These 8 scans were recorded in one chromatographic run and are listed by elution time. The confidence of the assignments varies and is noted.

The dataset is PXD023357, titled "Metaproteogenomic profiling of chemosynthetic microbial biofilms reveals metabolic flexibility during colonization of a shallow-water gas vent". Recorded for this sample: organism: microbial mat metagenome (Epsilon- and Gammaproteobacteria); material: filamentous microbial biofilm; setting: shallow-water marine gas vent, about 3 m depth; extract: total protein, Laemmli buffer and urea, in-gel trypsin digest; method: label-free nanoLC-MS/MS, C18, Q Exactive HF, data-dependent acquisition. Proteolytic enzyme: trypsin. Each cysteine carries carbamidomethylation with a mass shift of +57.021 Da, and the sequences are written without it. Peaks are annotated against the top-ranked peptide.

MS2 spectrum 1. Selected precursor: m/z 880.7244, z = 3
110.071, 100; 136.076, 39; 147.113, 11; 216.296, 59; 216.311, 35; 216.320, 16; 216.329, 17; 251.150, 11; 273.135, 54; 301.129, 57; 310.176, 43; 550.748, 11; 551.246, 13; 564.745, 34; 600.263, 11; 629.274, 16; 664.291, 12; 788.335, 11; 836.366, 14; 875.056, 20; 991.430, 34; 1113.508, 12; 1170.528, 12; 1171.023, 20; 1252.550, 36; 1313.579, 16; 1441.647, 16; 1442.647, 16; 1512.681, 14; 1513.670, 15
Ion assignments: {"110.071": "immonium H", "136.076": "immonium Y", "147.113": "y(1)", "273.135": "a(2)", "301.129": "b(2)", "310.176": "y(2)", "564.745": "b(10)^2", "600.263": "b(11)^2", "664.291": "b(13)^2", "875.056": "precursor-17^3", "991.430": "b(9)", "1170.528": "y(23)^2", "1171.023": "y(23)^2 isotope", "1313.579": "y(12)", "1441.647": "y(14)", "1442.647": "y(14) isotope", "1512.681": "y(15)"}
Best candidate: HYDSGVQFGHAGASANAE[Methyl]SETAEYK - very low, 15%; else HYDSGVQFGHAGASANAESETAE[Methyl]YK - very low, 10%; else HYDSGVQFGHAGASANAESE[Methyl]TAEYK - very low, 10%; else none of these - medium, 65%

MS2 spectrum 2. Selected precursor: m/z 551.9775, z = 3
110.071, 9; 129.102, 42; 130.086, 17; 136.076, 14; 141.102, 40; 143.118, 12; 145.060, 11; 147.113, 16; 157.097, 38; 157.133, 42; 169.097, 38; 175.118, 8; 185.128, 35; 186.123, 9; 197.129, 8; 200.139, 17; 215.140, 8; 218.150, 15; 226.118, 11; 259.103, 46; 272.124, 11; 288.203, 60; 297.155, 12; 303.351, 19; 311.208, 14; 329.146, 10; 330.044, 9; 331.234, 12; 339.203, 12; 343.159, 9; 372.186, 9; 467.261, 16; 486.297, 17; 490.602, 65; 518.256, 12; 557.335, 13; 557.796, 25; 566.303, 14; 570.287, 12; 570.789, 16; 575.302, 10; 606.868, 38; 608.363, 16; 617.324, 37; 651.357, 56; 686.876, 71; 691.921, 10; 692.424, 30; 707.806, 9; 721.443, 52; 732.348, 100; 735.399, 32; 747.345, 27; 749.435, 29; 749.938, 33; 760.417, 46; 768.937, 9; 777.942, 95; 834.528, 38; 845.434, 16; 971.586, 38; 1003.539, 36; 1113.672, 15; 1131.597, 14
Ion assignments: no ion series assigned
Best candidate: not identified

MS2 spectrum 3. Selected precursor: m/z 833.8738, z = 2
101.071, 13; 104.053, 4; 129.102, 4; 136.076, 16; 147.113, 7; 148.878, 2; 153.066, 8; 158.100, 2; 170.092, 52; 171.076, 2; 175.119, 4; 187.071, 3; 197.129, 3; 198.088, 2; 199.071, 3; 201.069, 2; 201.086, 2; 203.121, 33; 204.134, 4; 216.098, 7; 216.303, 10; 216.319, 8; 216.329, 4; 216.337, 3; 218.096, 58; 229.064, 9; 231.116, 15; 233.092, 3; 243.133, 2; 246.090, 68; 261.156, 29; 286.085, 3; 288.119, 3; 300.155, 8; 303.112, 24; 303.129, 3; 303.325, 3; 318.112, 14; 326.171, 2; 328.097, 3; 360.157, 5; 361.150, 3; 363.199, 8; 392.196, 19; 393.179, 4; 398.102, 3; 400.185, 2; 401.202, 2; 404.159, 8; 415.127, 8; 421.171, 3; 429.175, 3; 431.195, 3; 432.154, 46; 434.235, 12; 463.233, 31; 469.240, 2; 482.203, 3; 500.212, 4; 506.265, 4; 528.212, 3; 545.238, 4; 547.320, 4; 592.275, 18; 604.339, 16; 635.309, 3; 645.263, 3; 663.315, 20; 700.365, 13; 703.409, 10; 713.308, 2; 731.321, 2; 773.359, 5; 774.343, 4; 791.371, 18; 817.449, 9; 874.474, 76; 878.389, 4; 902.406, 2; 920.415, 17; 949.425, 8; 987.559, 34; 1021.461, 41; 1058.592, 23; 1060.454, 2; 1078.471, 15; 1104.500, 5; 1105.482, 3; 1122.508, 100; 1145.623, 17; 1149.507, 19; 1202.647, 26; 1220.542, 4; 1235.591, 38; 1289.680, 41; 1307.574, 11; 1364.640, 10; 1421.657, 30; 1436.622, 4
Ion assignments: {"104.053": "immonium M", "129.102": "y(1)-18", "147.113": "y(1)", "203.121": "a(2)", "231.116": "b(2)", "360.157": "b(3)", "393.179": "y(3)", "429.175": "b(4)-18", "500.212": "b(5)-18", "506.265": "y(4)", "635.309": "y(5)", "878.389": "y(7)", "949.425": "y(8)", "1060.454": "y(9)-18", "1078.471": "y(9)", "1149.507": "y(10)", "1220.542": "y(11)", "1307.574": "y(12)", "1436.622": "y(13)"}
Best candidate: MVESAAEANEELMDK - fairly high, 90%
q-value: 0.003 | Stretches of unproven order: M1-V2, N9-E10, M13-D14

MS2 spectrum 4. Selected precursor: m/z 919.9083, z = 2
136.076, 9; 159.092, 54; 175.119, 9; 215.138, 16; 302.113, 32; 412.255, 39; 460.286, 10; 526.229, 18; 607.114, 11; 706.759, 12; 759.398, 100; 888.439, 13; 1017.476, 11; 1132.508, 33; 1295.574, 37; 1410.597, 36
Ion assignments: no ion series assigned
Best candidate: unidentified

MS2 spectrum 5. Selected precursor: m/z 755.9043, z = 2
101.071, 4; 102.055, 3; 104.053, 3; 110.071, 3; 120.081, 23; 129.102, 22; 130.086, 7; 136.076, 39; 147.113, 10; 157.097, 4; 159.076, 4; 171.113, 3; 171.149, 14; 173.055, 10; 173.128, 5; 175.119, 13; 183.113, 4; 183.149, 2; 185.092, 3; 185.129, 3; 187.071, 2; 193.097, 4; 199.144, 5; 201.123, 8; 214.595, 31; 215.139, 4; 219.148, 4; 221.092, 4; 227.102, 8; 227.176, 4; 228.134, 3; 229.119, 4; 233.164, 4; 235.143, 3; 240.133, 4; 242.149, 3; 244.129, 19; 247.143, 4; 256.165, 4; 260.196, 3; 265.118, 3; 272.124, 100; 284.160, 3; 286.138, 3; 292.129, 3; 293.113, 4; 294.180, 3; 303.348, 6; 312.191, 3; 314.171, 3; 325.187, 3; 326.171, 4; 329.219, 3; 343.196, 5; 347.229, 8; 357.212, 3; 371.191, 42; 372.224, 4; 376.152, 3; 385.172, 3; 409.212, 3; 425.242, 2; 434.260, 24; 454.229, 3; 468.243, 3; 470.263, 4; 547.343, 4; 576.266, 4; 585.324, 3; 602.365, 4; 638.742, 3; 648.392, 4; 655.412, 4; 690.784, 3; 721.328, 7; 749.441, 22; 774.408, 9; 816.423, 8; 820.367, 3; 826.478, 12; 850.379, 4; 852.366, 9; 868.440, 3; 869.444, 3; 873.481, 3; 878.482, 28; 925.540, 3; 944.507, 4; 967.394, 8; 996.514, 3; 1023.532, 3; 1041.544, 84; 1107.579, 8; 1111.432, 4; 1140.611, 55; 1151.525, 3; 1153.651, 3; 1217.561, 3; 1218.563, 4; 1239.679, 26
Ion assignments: {"129.102": "y(1)-18", "130.086": "y(1)-17", "136.076": "immonium Y", "147.113": "y(1)", "157.097": "int(GV)", "171.149": "int(VV-28)", "173.055": "b(2)", "173.128": "int(IS-28)", "183.113": "int(IS-18)", "199.144": "int(VV)", "201.123": "int(IS)", "215.139": "int(TI)", "244.129": "a(3)", "256.165": "int(GVV)", "260.196": "y(2)", "265.118": "int(YT[Formyl]-28)", "272.124": "b(3)", "293.113": "int(YT[Formyl])", "329.219": "y(3)-18", "343.196": "a(4)", "347.229": "y(3)", "371.191": "b(4)", "434.260": "y(4)", "470.263": "b(5)", "547.343": "y(5)", "648.392": "y(6)", "749.441": "y(7)", "878.482": "y(8)", "1023.532": "y(9)-18", "1041.544": "y(9)", "1140.611": "y(10)", "1239.679": "y(11)"}
Best candidate: DGVVVYT[Formyl]TTISSLK - fairly high, 90%
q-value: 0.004 | Stretches of unproven order: D1-G2

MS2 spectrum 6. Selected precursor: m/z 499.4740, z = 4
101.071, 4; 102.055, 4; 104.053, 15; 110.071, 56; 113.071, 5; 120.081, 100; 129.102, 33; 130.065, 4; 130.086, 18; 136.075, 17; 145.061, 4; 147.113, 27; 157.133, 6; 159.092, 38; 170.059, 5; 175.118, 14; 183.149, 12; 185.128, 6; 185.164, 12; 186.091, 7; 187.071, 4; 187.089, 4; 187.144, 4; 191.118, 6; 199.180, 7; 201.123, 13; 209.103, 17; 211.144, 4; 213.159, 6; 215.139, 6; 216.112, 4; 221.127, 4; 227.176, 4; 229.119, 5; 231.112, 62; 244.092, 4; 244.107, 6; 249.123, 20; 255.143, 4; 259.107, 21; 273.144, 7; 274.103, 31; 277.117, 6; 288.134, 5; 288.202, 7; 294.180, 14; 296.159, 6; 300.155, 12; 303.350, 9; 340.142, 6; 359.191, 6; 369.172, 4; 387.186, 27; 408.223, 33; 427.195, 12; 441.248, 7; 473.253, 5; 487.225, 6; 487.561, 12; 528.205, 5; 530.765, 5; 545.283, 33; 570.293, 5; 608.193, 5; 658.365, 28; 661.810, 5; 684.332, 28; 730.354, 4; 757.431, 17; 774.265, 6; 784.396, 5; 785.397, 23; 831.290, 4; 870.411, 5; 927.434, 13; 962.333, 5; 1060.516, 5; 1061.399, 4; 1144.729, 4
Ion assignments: {"102.055": "a(1)", "104.053": "immonium M", "110.071": "immonium H", "120.081": "immonium F", "129.102": "y(1)-18", "130.086": "y(1)-17", "147.113": "y(1)", "185.164": "int(VL-28)", "209.103": "int(AH)", "213.159": "int(VL)", "249.123": "a(2)", "259.107": "b(2)-18", "273.144": "y(5)^2", "277.117": "b(2)", "294.180": "y(2)", "340.142": "int(MAH)", "408.223": "y(4)", "473.253": "y(9)^2", "487.225": "y(13)^3", "530.765": "y(10)^2", "545.283": "y(5)", "658.365": "y(6)", "661.810": "y(12)^2", "757.431": "y(7)", "1060.516": "y(10)"}
Best candidate: EFGMAHMMN[Deamidated]GMVLHGGFK - high, 99%
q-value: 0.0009 | Stretches of unproven order: E1-F2, G3-A5, G10-M11

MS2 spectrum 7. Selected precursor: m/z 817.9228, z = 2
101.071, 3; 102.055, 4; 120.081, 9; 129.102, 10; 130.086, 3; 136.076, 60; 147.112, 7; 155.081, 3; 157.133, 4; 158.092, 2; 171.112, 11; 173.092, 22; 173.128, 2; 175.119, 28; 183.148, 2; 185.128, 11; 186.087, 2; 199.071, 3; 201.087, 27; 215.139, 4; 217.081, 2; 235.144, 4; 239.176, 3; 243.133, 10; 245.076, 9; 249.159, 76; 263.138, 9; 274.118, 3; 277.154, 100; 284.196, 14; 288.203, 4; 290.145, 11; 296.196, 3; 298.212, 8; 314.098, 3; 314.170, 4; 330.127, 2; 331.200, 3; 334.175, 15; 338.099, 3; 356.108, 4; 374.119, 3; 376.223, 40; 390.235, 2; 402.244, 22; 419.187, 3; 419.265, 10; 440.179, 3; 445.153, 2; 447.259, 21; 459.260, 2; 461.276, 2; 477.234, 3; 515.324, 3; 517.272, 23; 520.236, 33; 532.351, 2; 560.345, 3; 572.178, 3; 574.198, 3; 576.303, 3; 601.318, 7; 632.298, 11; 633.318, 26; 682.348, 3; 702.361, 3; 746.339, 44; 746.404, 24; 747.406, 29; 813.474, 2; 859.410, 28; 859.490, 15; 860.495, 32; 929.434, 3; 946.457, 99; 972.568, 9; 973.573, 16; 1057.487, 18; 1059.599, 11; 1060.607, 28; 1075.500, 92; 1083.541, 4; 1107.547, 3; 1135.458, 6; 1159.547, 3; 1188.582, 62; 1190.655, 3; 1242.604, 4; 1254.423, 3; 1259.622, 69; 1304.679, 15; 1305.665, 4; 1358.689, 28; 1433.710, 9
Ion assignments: no ion series assigned
Best candidate: unassigned

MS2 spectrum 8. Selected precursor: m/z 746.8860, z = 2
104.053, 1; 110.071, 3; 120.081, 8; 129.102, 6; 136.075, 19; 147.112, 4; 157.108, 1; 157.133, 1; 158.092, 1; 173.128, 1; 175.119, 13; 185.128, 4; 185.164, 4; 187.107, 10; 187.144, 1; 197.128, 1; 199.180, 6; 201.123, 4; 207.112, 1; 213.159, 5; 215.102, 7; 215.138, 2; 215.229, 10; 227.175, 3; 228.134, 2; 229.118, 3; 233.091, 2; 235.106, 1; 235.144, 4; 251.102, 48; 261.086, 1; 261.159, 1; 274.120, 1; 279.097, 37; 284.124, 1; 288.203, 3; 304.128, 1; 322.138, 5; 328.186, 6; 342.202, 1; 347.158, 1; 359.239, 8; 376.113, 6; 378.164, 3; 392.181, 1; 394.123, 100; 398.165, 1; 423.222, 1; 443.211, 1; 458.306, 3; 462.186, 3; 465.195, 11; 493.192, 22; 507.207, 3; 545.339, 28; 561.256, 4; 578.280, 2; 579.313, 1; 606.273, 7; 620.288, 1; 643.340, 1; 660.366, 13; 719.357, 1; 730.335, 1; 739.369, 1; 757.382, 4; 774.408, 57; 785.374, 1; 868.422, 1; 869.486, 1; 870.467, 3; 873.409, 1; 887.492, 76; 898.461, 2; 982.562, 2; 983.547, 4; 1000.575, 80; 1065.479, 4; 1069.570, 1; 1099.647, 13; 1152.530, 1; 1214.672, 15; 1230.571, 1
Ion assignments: {"136.075": "immonium Y", "157.108": "y(1)-18", "158.092": "y(1)-17", "175.119": "y(1)", "251.102": "a(2)", "261.086": "b(2)-18", "279.097": "b(2)", "288.203": "y(2)", "328.186": "int(DVL)", "342.202": "int(LLD)", "359.239": "y(3)", "376.113": "b(3)-18", "378.164": "int(YDV)", "394.123": "b(3)", "458.306": "y(4)", "465.195": "a(4)", "493.192": "b(4)", "578.280": "a(5)", "606.273": "b(5)", "719.357": "b(6)", "982.562": "y(9)-17"}
Best candidate: DYDVLLDEAVALR with an M+1 precursor - fairly high, 90%
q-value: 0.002 | Stretches of unproven order: D1-Y2, D7-A9